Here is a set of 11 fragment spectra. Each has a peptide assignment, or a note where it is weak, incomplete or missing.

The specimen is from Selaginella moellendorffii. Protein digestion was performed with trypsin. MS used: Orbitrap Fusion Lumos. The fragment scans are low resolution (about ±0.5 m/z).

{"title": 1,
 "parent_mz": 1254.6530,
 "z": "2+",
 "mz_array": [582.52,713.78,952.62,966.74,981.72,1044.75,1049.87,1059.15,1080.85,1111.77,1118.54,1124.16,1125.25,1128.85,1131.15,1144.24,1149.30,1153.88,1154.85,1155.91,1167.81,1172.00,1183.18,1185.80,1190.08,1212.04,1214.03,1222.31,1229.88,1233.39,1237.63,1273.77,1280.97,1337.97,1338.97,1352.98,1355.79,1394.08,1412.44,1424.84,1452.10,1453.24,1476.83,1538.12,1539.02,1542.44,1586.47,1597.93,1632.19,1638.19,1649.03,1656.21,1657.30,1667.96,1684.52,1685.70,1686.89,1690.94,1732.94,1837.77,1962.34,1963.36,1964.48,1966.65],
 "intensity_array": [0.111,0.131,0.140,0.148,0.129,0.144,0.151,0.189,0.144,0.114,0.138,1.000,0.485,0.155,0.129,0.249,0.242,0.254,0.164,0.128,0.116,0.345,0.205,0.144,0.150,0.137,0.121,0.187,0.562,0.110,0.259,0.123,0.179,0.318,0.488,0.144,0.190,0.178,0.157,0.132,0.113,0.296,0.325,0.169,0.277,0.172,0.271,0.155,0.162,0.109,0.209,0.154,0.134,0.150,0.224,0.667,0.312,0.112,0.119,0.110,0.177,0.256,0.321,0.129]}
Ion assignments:
* 966.74 = y8
* 1080.85 = y9
* 1280.97 = y11
* 1337.97 = y12
* 1538.12 = y14
* 582.52 = b5
* 1172.00 = b10
* 1656.21 = b15
* 1649.03 = y15-H2O
* 1153.88 = b10-H2O
* 1638.19 = b15-H2O
* 1154.85 = b10-H2O+i
* 1657.30 = b15+i
Likeliest peptide: EEPLIFLESLGEANLLFLEGM(ox)K (very likely)
Mods: oxidation on M21 | Intensity explained: 18% | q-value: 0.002 | Residues whose order the peaks leave open: E1-I5, F6-E8, S9-L10, E12-A13, L16-K22

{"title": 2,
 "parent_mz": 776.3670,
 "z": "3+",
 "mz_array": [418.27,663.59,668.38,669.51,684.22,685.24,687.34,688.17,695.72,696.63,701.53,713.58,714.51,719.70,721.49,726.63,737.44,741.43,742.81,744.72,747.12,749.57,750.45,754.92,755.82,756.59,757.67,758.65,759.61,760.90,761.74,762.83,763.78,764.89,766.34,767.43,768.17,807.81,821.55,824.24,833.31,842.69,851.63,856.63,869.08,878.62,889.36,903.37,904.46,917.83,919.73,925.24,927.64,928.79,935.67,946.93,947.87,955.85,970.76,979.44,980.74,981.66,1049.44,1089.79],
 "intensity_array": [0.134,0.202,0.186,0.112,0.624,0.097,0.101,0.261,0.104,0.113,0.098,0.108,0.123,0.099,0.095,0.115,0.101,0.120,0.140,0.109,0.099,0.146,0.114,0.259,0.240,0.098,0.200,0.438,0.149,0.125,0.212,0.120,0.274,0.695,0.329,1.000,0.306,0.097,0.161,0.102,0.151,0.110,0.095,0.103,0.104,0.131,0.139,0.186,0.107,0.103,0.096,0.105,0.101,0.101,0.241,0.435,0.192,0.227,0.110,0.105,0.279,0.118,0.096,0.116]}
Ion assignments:
* 663.59 = y5
* 764.89 = y6
* 821.55 = y7
* 935.67 = y8
* 878.62 = y16^2
* 955.85 = y18^2
* 418.27 = b4
* 701.53 = b7
* 758.65 = b8
* 833.31 = b17^2
* 759.61 = b8+i
Likeliest peptide: FGNVPGEGMM(ox)GVTVNGTPEYVR (very likely)
Mods: oxidation on M10 | Intensity explained: 22% | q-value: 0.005 | Protein match: NADP-dependent oxidoreductase domain-containing protein (SELMODRAFT_270369, D8QWD5) | Residues whose order the peaks leave open: F1-V4, P5-G6, M9-V14, P18-R22

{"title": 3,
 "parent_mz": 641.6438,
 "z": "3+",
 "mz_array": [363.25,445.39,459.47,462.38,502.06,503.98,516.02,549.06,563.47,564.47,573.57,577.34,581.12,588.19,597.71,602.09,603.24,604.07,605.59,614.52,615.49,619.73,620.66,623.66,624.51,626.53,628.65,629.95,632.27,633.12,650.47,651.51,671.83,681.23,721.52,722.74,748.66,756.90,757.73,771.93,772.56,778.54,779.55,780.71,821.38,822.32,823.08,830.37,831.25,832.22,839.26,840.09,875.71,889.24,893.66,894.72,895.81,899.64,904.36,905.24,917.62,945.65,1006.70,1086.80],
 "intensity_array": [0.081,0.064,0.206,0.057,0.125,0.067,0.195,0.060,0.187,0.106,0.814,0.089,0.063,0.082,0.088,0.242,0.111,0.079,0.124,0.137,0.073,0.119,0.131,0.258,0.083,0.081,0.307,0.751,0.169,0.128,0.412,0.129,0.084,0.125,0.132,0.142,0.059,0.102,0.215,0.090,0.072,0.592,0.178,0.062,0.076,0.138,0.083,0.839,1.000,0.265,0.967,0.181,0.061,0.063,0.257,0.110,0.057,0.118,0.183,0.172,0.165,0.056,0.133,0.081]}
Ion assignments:
* 363.25 = y3
* 462.38 = y4
* 563.47 = y5
* 650.47 = y6
* 721.52 = y7
* 778.54 = y8
* 893.66 = y9
* 1006.70 = y10
* 503.98 = y10^2
* 577.34 = y11^2
* 839.26 = y16^2
* 917.62 = b8
* 459.47 = b8^2
* 516.02 = b9^2
* 573.57 = b10^2
* 602.09 = b11^2
* 681.23 = b13^2
* 831.25 = b16^2
* 889.24 = b17^2
* 445.39 = y4-NH3
* 628.65 = b12-H2O^2
* 651.51 = y6+i
* 779.55 = y8+i
* 894.72 = y9+i
Likeliest peptide: FVSGHELM(ox)LDGASTVTDK (near certain)
Mods: oxidation on M8 | Intensity explained: 53% | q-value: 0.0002 | Residues whose order the peaks leave open: F1-V2, S3-L7

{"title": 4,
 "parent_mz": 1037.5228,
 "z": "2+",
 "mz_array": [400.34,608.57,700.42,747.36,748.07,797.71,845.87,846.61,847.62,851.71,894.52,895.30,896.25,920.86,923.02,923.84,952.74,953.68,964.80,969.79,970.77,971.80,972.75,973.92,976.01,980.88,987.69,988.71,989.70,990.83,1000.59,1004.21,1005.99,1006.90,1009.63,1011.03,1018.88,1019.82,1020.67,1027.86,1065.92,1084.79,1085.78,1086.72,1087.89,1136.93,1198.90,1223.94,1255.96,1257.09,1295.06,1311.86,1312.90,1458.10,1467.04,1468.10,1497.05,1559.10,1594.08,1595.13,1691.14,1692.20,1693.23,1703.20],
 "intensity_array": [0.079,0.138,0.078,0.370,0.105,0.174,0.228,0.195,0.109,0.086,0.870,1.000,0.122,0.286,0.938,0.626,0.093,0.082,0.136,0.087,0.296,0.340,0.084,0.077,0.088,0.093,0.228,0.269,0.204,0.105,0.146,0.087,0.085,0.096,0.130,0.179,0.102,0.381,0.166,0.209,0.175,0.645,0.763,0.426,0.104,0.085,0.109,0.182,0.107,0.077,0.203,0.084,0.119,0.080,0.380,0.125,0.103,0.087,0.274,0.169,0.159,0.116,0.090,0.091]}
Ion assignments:
* 608.57 = y5
* 1065.92 = y10
* 1136.93 = y11
* 1223.94 = y12
* 1295.06 = y13
* 1458.10 = y14
* 1559.10 = y15
* 1703.20 = y17
* 851.71 = b8
* 1009.63 = b10
* 1467.04 = b15
* 964.80 = b19^2
* 920.86 = y18^2 or b9-H2O
* 1468.10 = b15+i
Likeliest peptide: AYHGSTYASASLSGLPNLHK (very likely)
Mods: none | Intensity explained: 16% | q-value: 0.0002 | Residues whose order the peaks leave open: A1-H3, G4-S5, S11-L15, P16-H19

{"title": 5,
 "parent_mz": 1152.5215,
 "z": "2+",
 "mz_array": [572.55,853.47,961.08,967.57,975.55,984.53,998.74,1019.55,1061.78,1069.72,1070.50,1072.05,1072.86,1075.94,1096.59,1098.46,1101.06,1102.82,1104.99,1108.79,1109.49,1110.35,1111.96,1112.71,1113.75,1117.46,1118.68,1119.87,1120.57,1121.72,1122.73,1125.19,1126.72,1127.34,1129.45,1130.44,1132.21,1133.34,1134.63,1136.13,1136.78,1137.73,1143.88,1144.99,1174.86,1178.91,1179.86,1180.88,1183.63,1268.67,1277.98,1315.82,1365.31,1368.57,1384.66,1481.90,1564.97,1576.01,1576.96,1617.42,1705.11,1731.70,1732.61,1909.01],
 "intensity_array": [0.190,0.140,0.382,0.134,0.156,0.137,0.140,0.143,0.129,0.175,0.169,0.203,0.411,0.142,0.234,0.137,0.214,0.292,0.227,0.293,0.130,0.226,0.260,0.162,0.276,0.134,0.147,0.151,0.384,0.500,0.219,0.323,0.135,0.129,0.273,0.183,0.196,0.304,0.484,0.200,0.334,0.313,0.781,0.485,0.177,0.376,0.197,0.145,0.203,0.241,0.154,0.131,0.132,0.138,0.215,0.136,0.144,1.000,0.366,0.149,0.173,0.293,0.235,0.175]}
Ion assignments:
* 1576.01 = y14
* 1096.59 = b13-H2O
* 1143.88 = p-H2O^2
* 1576.96 = y14+i
Likeliest peptide: GVVAAAMEPGGSSYESM(ox)NEFVR (toss-up)

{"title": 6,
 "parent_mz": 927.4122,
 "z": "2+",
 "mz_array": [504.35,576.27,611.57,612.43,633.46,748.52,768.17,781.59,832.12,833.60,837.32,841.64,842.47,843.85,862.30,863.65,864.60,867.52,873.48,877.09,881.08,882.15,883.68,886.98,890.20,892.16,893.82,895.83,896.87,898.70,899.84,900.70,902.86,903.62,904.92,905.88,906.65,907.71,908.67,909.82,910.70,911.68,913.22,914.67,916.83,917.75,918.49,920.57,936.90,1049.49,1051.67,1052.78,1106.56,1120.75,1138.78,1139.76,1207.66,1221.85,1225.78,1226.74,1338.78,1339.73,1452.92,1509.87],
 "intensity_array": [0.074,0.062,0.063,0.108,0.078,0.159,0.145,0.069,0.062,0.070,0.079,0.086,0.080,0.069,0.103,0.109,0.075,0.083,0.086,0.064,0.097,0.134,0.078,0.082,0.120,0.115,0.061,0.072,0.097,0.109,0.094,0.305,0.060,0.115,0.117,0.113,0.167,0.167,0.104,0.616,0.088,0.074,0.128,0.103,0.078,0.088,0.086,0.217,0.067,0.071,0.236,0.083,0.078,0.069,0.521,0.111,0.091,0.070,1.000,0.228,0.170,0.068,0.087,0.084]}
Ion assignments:
* 504.35 = y4
* 633.46 = y5
* 748.52 = y6
* 863.65 = y7
* 920.57 = y8
* 1051.67 = y9
* 1138.78 = y10
* 1225.78 = y11
* 1338.78 = y12
* 1452.92 = y13
* 1509.87 = y14
* 1106.56 = b12
* 1221.85 = b13
* 903.62 = y8-NH3
* 1120.75 = y10-H2O
* 1207.66 = y11-H2O
* 833.60 = y16-H2O^2
* 611.57 = b7-H2O
* 612.43 = b7-NH3
* 906.65 = a10
* 918.49 = p-H2O^2
* 864.60 = y7+i
* 1052.78 = y9+i
* 1139.76 = y10+i
* 1226.74 = y11+i
* 1339.73 = y12+i
Likeliest peptide: LGSSGNLSSMGDDEVETR (near certain)
Mods: none | Intensity explained: 50% | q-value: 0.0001 | Residues whose order the peaks leave open: L1-S4, V15-R18

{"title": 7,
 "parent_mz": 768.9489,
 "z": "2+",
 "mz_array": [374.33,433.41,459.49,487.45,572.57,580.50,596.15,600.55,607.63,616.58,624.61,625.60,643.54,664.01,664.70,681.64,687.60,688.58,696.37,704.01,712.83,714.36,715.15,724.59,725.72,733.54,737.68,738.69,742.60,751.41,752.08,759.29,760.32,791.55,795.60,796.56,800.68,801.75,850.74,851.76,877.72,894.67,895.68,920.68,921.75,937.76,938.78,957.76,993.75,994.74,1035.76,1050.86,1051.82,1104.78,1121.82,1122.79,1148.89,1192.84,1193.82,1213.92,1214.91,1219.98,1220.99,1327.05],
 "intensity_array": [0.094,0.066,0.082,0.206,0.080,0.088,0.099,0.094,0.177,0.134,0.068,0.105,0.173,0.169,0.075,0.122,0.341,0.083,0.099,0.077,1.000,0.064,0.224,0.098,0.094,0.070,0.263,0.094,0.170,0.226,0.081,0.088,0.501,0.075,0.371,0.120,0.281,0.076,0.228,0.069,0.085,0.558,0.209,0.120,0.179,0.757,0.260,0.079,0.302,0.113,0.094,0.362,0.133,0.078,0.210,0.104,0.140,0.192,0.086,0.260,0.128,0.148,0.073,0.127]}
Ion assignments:
* 616.58 = y6
* 687.60 = y7
* 800.68 = y8
* 937.76 = y9
* 1050.86 = y10
* 1213.92 = y11
* 607.63 = y11^2
* 1327.05 = y12
* 664.01 = y12^2
* 712.83 = y13^2
* 487.45 = b4
* 600.55 = b5
* 737.68 = b6
* 850.74 = b7
* 921.75 = b8
* 1035.76 = b9
* 1148.89 = b10
* 1219.98 = b11
* 920.68 = y9-NH3
* 459.49 = a4
* 572.57 = a5
* 760.32 = p-H2O^2
* 688.58 = y7+i
* 738.69 = b6+i
* 801.75 = y8+i
* 851.76 = b7+i
* 938.78 = y9+i
* 1051.82 = y10+i
* 1214.91 = y11+i
* 1220.99 = b11+i
Likeliest peptide: IPLYLHIANLAGNK (near certain)
Mods: none | Intensity explained: 58% | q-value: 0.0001 | Protein match: phosphopyruvate hydratase (SELMODRAFT_167539, D8R303) | Residues whose order the peaks leave open: G12-K14

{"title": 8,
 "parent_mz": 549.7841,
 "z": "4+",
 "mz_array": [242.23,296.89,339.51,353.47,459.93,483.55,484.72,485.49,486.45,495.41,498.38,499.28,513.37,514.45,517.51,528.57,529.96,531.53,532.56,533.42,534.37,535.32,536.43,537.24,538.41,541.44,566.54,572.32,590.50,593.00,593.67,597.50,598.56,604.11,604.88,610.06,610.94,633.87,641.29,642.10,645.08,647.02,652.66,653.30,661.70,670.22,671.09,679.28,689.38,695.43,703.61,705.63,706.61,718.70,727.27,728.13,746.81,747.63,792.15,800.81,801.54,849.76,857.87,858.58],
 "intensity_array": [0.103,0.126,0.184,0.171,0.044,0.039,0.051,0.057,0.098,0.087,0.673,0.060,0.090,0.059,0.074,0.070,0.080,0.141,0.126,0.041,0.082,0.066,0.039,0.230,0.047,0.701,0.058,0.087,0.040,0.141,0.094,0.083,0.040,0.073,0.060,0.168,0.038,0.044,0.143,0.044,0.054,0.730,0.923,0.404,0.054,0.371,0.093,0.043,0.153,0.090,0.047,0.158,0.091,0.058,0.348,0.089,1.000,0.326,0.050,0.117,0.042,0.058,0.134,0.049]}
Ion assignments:
* 641.29 = y11^2
* 670.22 = y12^2
* 727.27 = y13^2
* 800.81 = y14^2
* 534.37 = y14^3
* 857.87 = y15^2
* 572.32 = y15^3
* 610.06 = y16^3
* 652.66 = y18^3
* 695.43 = y19^3
* 242.23 = b2
* 597.50 = b6
* 858.58 = b8
* 598.56 = b6+i
Likeliest peptide: LQGAINFNGGGHVNHSIFWK (very likely)
Mods: none | Intensity explained: 27% | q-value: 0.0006 | Protein match: Superoxide dismutase (SELMODRAFT_231474, D8RG13) | Residues whose order the peaks leave open: G3-A4, G10-K20

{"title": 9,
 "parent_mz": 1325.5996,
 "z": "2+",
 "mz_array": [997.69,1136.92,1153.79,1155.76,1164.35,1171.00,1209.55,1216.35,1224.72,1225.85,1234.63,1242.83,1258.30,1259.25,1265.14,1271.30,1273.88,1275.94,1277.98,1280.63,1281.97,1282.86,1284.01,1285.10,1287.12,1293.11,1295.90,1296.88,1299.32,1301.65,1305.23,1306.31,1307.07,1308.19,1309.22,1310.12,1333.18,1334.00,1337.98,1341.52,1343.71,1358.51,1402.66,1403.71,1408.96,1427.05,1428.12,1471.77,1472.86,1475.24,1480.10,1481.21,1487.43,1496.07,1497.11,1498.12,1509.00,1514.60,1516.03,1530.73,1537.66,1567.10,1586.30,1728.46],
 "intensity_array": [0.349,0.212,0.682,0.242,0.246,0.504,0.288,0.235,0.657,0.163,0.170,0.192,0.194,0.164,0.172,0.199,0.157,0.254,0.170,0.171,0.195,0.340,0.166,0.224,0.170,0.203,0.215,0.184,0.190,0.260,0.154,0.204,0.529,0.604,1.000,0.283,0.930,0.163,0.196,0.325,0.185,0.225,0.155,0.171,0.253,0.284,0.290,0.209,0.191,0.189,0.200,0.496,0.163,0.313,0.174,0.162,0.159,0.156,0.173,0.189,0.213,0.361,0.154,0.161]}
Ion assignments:
* 997.69 = y9
* 1153.79 = y11
* 1224.72 = y12
* 1337.98 = y13
* 1408.96 = y14
* 1496.07 = y15
* 1567.10 = y16
* 1155.76 = b10
* 1242.83 = b11
* 1427.05 = b13
* 1295.90 = b12-H2O
* 1225.85 = y12+i
* 1296.88 = b12-H2O+i
* 1428.12 = b13+i
* 1497.11 = y15+i
Likeliest peptide: FLSEFEAEMASALAGVEAEM(ox)ESGTK (very likely)
Mods: oxidation on M20 | Intensity explained: 27% | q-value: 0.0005 | Residues whose order the peaks leave open: F1-M9, G15-V16, E17-K25

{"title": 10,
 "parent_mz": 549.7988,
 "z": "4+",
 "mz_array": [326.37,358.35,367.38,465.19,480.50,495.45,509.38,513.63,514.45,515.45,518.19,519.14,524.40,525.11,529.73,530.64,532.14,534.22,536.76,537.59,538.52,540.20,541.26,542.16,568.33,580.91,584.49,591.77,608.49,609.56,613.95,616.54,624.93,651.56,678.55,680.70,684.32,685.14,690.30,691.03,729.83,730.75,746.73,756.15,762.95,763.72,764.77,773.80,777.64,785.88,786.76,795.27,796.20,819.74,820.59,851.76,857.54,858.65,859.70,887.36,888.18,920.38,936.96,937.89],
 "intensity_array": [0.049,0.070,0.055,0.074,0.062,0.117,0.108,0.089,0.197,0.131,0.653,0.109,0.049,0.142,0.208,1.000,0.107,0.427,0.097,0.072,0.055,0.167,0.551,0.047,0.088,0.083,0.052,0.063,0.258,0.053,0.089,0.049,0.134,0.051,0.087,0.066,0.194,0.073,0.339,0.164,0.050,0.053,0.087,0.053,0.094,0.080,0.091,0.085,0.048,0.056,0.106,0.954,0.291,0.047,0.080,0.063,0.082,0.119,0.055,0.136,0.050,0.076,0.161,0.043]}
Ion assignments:
* 358.35 = y3
* 514.45 = y5
* 651.56 = y6
* 746.73 = y14^2
* 795.27 = y15^2
* 530.64 = y15^3
* 851.76 = y16^2
* 568.33 = y16^3
* 887.36 = y17^2
* 936.96 = y18^2
* 624.93 = y18^3
* 690.30 = y20^3
* 495.45 = b5
* 608.49 = b6
* 616.54 = b12^2
* 680.70 = b13^2
* 773.80 = b15^2
* 613.95 = b18^3
* 820.59 = y8-NH3
* 580.91 = b11^2 or b17^3
* 684.32 = b20^3 or y20-H2O^3
* 609.56 = b6+i
Likeliest peptide: KPVVAIPGM(ox)NHAQVSHGVPNK (near certain)
Mods: oxidation on M9 | Intensity explained: 46% | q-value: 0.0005 | Protein match: Alpha/beta hydrolase fold-5 domain-containing protein (SELMODRAFT_442248, D8RRZ8) | Residues whose order the peaks leave open: P2-V3, G8-A12, V14-S15, G17-V18, P19-K21

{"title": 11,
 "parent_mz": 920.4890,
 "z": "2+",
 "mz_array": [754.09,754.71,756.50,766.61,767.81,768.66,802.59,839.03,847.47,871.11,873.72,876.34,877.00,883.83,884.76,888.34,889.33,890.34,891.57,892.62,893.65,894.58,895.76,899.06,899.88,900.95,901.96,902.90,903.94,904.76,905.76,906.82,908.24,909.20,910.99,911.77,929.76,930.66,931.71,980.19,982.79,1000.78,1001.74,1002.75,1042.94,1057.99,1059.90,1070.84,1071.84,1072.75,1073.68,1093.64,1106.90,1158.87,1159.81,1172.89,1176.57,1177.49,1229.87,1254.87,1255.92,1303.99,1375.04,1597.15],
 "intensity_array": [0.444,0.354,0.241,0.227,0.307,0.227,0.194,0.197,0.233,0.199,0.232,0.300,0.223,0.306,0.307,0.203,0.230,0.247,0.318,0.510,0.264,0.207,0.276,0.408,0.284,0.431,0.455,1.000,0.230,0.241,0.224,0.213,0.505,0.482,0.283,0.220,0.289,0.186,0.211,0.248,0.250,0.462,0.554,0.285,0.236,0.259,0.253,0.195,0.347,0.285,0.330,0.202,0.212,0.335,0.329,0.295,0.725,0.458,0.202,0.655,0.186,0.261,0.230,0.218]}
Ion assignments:
* 931.71 = y9
* 1172.89 = y11
* 756.50 = y14^2
* 877.00 = y16^2
Likeliest peptide: SQIHAMLQSTLESVAPK (very likely)
Mods: none | Intensity explained: 5% | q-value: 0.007 | Residues whose order the peaks leave open: Q2-I3, H4-M6, L7-Q8, S9-K17